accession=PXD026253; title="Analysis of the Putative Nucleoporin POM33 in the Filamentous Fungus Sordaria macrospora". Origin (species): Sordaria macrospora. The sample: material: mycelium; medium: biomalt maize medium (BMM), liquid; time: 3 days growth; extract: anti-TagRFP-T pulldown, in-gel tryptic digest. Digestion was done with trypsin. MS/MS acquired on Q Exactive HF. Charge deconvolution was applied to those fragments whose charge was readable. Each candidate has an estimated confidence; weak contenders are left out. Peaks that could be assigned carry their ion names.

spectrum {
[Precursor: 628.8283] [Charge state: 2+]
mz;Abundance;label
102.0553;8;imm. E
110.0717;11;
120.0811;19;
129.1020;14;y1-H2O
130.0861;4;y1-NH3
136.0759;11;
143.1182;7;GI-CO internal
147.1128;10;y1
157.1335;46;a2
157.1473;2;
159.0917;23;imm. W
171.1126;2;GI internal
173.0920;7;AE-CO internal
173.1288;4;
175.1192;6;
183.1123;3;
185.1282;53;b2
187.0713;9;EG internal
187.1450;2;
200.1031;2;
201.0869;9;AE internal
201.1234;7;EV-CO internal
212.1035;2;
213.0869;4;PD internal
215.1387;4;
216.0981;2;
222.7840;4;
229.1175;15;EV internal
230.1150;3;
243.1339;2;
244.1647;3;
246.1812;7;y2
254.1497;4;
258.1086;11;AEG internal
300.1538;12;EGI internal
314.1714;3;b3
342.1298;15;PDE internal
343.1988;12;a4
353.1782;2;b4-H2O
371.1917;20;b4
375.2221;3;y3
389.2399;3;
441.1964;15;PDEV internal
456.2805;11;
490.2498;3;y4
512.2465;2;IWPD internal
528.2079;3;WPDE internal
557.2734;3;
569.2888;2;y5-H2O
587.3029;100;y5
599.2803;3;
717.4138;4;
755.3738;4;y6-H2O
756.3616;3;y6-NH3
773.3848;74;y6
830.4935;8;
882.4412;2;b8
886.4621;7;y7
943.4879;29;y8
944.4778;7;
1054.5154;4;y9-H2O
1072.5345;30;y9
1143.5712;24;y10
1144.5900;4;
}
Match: IAEGIWPDEVK (almost certain, 99%)
Modifications: none
Formula: C58H89N13O18
Monoisotopic mass: 1255.6449 Da
Mass error: -2.2 ppm
Intensity explained: 83%
Bonds covered: 10 of 10
Order taken from the database: none